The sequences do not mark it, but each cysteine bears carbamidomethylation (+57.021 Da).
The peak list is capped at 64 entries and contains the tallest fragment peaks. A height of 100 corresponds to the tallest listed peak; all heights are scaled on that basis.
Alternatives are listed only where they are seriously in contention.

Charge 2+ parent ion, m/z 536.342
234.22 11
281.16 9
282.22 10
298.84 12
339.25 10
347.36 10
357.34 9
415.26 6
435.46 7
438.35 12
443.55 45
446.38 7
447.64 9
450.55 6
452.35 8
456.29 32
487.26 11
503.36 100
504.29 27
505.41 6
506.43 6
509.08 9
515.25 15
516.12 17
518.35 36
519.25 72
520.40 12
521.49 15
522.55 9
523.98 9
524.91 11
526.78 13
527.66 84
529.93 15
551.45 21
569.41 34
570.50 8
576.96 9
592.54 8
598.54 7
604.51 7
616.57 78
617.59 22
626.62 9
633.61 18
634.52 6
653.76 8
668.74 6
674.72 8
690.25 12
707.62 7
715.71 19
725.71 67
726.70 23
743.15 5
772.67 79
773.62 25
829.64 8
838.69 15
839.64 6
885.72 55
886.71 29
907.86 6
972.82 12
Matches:
1. VSLGVLGVLSK (99%)
Chemical formula: C49H90N12O14; Calculated mass: 1070.6699 Da; Share of listed intensity explained: 68%; Cleavages seen: 9 of 10; Observed mass: 1070.669 Da
Peak annotations:
234.22 11 y2+
281.16 9 none
282.22 10 b3-H2O+
298.84 12 none
339.25 10 b4-H2O+
347.36 10 y3+
357.34 9 b4+
415.26 6 none
435.46 7 none
438.35 12 b5-H2O+
443.55 45 y9++
446.38 7 y4+
447.64 9 none
450.55 6 none
452.35 8 none
456.29 32 b5+
487.26 11 none
503.36 100 y5+
504.29 27 y5+ iso1
505.41 6 none
506.43 6 none
509.08 9 none
515.25 15 none
516.12 17 none
518.35 36 none
519.25 72 none
520.40 12 none
521.49 15 none
522.55 9 none
523.98 9 none
524.91 11 none
526.78 13 none
527.66 84 prec-H2O++
529.93 15 none
551.45 21 b6-H2O+
569.41 34 b6+
570.50 8 b6+ iso1
576.96 9 none
592.54 8 none
598.54 7 none
604.51 7 none
616.57 78 y6+
617.59 22 y6+ iso1
626.62 9 b7+
633.61 18 none
634.52 6 none
653.76 8 none
668.74 6 none
674.72 8 none
690.25 12 none
707.62 7 b8-H2O+
715.71 19 y7+
725.71 67 b8+
726.70 23 b8+ iso1
743.15 5 none
772.67 79 y8+
773.62 25 y8+ iso1
829.64 8 none
838.69 15 b9+
839.64 6 b9+ iso1
885.72 55 y9+
886.71 29 y9+ iso1
907.86 6 b10-H2O+
972.82 12 y10+

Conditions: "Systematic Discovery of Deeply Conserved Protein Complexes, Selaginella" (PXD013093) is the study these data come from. Material from Selaginella moellendorffii was analysed. Sample details: run type: fraction series; material: green tissue; extract: native protein extract, size exclusion chromatography; fraction: SEC fraction 30. The digestion used trypsin. Mass spectrometer used: Orbitrap Fusion Lumos. Fragment masses are of low resolution, good to about 0.5 m/z.